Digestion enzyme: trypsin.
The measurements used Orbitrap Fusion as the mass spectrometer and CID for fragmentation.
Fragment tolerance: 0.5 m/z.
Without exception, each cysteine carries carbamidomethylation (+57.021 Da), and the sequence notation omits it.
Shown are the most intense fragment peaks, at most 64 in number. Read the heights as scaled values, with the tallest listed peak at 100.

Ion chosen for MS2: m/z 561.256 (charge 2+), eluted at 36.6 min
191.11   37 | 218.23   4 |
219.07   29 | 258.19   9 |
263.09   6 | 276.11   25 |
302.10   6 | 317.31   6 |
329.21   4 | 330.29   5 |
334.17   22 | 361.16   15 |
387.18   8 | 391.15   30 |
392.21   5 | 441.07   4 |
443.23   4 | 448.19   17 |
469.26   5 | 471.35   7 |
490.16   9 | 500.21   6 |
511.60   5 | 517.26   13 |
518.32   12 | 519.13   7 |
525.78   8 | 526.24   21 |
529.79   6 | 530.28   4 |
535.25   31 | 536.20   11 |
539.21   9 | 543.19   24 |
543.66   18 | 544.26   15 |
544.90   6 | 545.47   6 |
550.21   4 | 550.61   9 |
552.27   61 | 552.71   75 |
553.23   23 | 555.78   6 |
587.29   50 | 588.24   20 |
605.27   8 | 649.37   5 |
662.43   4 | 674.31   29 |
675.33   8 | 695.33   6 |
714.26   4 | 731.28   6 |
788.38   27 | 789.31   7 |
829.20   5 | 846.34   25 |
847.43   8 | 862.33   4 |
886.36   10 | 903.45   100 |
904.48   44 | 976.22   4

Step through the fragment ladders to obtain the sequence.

The precursor m/z of 561.256 at charge 2+ translates to a neutral mass of 1120.497 Da.

y ladder, read from the C-terminal end, beginning with water plus a proton (19.018):
y2 276.11: +257.09 = maybe A + W, or C(+57.02) + P, or E + K/Q, or R + T; order not shown
y3 391.15: +115.04 = D
y4 490.16: +99.01 = V
y5 587.29: +97.13 = P
y6 674.31: +87.02 = S
y7 788.38: +114.07 = N
y8 903.45: +115.07 = D
Final y -> MH+: 218.05 = maybe A + F, or A + M(+15.99), or M + S; order not shown

b ladder as read from the N-terminus, with a proton (1.007) as the base:
b2 219.07: +218.06 = maybe A + F, or A + M(+15.99), or M + S; order not shown
b3 334.17: +115.10 = D
b4 448.19: +114.02 = N
b5 535.25: +87.06 = S
b7 731.28: +196.03 = maybe P + V; order not shown
b8 846.34: +115.06 = D
The gap from the last b ion to the whole peptide (MH+, less water) is 257.15, which corresponds to maybe A + W, or C(+57.02) + P, or E + K/Q, or R + T; order not shown

That gives [gap 218.06]DNSPVD[gap 257.09]; these steps do not settle the rest.

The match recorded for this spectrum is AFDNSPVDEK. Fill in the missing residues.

AF accounts for the 218.06 gap (calc. 218.106).
EK accounts for the 257.09 gap (calc. 257.138).
Peptide mass: 1120.504 Da (calculated).

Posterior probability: 0.99
Annotated peaks: {"a2": 191.11, "b2": 219.07, "y2-H2O": 258.19, "y2": 276.11, "b3": 334.17, "y3": 391.15, "y3 isotope": 392.21, "b4": 448.19, "y4": 490.16, "y9^2": 526.24, "b5": 535.25, "b5 isotope": 536.20, "p-H2O^2": 552.71, "y5": 587.29, "y5 isotope": 588.24, "y6": 674.31, "y6 isotope": 675.33, "b7-NH3": 714.26, "b7": 731.28, "y7": 788.38, "y7 isotope": 789.31, "b8": 846.34, "b8 isotope": 847.43, "y8-NH3": 886.36, "y8": 903.45, "y8 isotope": 904.48}